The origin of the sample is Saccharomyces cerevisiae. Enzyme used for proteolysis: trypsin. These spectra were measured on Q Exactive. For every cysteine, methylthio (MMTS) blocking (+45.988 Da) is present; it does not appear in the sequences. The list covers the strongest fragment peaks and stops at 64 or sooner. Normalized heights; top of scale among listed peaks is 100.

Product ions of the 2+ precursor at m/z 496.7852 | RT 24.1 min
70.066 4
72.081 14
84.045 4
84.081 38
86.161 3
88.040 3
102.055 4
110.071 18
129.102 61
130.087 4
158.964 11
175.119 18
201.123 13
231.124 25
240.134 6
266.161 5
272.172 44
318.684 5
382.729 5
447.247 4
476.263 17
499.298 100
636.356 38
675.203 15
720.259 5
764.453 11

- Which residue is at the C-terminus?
  It is arginine (R).

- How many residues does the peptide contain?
  A total of 8 residues.

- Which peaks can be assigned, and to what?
  175.119  y1
499.298  y4
636.356  y5
318.684  y5++
764.453  y6
382.729  y6++
447.247  y7++
476.263  b4-H2O
201.123  a2
266.161  int(KH)
70.066  Imm-P
72.081  Imm-V
84.045  Imm-E-H2O
84.081  Imm-K-NH3
102.055  Imm-E
110.071  Imm-H

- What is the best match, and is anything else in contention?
  VEKHPNLR, firm

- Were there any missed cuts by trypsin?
  The chain stayed uncut after K3, which makes 1.

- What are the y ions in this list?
  y1, y4, y5, y6 and y7.

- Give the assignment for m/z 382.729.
  The m/z 382.729 peak is y6++, meaning the last 6 residues (KHPNLR), charge 2+.

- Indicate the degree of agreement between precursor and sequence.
  That is an error of -0.5 ppm, since the calculated m/z is 496.7854.